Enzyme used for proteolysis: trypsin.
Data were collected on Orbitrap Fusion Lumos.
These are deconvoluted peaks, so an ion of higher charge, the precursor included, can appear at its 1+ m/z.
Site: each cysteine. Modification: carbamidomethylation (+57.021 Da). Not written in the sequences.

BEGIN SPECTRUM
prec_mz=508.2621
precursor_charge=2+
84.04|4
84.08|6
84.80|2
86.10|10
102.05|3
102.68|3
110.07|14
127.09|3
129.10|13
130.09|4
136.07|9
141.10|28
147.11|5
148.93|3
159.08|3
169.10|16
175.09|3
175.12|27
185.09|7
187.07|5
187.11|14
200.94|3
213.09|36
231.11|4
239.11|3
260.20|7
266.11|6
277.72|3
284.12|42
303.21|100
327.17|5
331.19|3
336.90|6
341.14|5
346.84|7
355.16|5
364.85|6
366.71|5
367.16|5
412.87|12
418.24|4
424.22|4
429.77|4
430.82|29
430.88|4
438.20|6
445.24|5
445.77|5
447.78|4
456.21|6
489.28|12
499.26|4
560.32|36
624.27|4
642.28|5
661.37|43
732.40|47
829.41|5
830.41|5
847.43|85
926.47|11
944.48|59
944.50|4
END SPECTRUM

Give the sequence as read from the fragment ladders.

From precursor m/z 508.2621 and charge 2+, the neutral mass comes to 1014.510 Da.

y ions read from the C-terminal end; the starting point is water plus a proton (19.018):
y1 175.12: +156.10 = R
y2 303.21: +128.09 = K
y3 418.24: +115.03 = D
y4 489.28: +71.04 = A
y5 560.32: +71.04 = A
y6 661.37: +101.05 = T
y7 732.40: +71.03 = A
y8 847.43: +115.03 = D
y9 944.48: +97.05 = P
Difference between MH+ and the last y ion: 71.04 = A

b series read N-terminus first; origin at a proton (1.007):
b2 169.10: +168.09 = a gap, perhaps A + P
b3 284.12: +115.02 = D
b4 355.16: +71.04 = A
b5 456.21: +101.05 = T

APDATAADKR matches; calculated mass 1014.509 Da.

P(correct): 0.99
Assigned peaks: 175.12 [y1], 303.21 [y2], 418.24 [y3], 489.28 [y4], 560.32 [y5], 661.37 [y6], 331.19 [y6 2+], 732.40 [y7], 366.71 [y7 2+], 847.43 [y8], 424.22 [y8 2+], 944.48 [y9], 169.10 [b2], 284.12 [b3], 355.16 [b4], 456.21 [b5], 830.41 [y8-NH3], 926.47 [y9-H2O], 438.20 [b5-H2O], 141.10 [a2], 327.17 [a4], 499.26 [parent-H2O 2+], 159.08 [internal DA-CO], 185.09 [internal PD-CO], 187.07 [internal DA], 213.09 [internal PD], 84.08 [imm K-NH3]